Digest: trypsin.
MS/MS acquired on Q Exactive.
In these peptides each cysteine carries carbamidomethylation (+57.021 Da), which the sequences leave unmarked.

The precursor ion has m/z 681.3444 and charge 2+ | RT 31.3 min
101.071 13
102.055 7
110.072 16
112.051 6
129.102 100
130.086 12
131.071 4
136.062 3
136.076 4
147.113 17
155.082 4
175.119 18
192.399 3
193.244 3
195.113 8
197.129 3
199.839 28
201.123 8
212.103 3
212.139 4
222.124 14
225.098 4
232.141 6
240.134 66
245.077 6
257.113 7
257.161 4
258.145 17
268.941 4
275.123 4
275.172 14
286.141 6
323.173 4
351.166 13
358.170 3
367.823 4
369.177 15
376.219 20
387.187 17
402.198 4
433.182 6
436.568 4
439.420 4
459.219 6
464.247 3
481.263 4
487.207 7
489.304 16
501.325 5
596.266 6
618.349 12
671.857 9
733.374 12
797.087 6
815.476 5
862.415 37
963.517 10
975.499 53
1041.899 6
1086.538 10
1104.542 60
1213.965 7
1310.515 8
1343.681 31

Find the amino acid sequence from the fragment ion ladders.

Precursor m/z 681.3444, charge 2+, neutral mass 1360.674 Da.

y ladder, read from the C-terminal end, beginning with water plus a proton (19.018):
y1 147.113: +128.095 = K
y2 275.172: +128.059 = Q
y3 376.219: +101.047 = T
y4 489.304: +113.085 = L/I
y5 618.349: +129.045 = E
y6 733.374: +115.025 = D
y7 862.415: +129.041 = E
y8 975.499: +113.084 = L/I
y9 1104.542: +129.043 = E
Step from the final y ion to the whole peptide (MH+): 257.14 = a gap that could be E + K, or R + T

b ions, from the N-terminus, starting at a proton (1.007):
b2 258.145: +257.138 = a gap that could be E + K, or R + T
b3 387.187: +129.042 = E

Result: {257.138}ELEDELTQK, incomplete where a mass is shown. I and L are not distinguished.

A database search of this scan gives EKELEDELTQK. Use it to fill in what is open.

257.138 Da is EK, whose residues add up to 257.138.
Whole peptide: calculated 1360.672 Da, measured 1360.674.

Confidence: 99%
Annotation: {"147.113": "y1", "275.172": "y2", "376.219": "y3", "489.304": "y4", "618.349": "y5", "733.374": "y6", "862.415": "y7", "975.499": "y8", "1104.542": "y9", "258.145": "b2", "387.187": "b3", "129.102": "y1-H2O", "130.086": "y1-NH3", "257.161": "y2-H2O", "1086.538": "y9-H2O", "240.134": "b2-H2O", "369.177": "b3-H2O", "102.055": "a1", "245.077": "int(ED)", "487.207": "int(ELED)", "101.071": "immonium Q"}